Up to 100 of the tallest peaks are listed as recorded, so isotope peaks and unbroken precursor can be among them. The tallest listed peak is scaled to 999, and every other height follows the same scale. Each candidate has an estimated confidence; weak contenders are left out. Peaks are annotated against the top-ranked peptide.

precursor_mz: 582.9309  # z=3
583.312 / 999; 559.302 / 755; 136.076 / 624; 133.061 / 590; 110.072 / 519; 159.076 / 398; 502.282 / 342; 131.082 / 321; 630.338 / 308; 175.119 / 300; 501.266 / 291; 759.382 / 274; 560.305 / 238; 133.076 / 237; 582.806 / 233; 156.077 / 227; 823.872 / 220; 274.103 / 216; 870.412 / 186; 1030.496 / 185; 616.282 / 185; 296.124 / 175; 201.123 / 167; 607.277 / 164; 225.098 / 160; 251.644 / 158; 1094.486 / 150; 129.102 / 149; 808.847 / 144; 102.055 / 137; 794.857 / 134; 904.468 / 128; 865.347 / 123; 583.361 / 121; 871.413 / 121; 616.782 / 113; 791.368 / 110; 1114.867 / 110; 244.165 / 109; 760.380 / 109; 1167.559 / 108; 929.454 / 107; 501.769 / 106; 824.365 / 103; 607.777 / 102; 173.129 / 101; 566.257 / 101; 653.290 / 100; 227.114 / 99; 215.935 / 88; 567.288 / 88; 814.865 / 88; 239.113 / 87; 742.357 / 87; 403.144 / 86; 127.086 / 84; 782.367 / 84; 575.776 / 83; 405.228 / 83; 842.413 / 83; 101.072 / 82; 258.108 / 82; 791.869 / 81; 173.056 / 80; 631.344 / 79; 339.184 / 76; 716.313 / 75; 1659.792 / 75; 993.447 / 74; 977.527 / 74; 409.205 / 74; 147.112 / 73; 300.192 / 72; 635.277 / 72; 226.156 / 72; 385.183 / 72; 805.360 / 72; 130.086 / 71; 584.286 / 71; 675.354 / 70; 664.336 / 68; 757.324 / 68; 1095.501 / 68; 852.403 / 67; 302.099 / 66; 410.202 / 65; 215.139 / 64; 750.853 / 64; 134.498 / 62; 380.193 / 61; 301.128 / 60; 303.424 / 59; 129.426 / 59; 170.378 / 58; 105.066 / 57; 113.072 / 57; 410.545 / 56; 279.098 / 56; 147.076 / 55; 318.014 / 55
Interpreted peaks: 102.055 is immonium E | 110.072 is immonium H | 131.082 is a2 | 159.076 is b2 | 175.119 is y1 | 251.644 is y4++ | 258.108 is EAG internal | 274.103 is b3 | 302.099 is GDE internal | 380.193 is y7++ | 403.144 is b4 | 405.228 is y3 | 502.282 is y4 | 559.302 is y5 | 560.305 is y5 isotope | 584.286 is y11-CH4SO++ | 607.277 is y11-H2O++ | 607.777 is y11-H2O++ isotope | 616.282 is y11++ | 616.782 is y11++ isotope | 630.338 is y6 | 631.344 is y6 isotope | 635.277 is b6-H2O | 653.290 is b6 | 742.357 is y7-NH3 | 759.382 is y7 | 760.380 is y7 isotope | 794.857 is y14++ | 842.413 is y8-CH4SO | 929.454 is y9-CH4SO | 993.447 is y9 | 1030.496 is y10-CH4SO | 1094.486 is y10 | 1167.559 is y11-CH4SO
Candidate sequences:
1. TGDEIHTSM[Oxidation]EAGPMVR	very strong
Modified residues: oxidation on M9 | Formula: C70H115N21O27S2 | Precursor mass error: -0.2 ppm | Bond coverage: 12 of 15 | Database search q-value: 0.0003 | Source protein: Malate synthase G (glcB, P9WK17) | Observed mass: 1745.771 Da

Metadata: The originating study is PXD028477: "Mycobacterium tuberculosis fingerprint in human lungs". Species listed for the study: Homo sapiens and Mycobacterium tuberculosis H37Rv. Sample conditions: material: exhaled breath condensate; extract: total protein, trypsin digest. The peptides result from digestion with trypsin. Measurements were performed with Q Exactive HF-X as the instrument.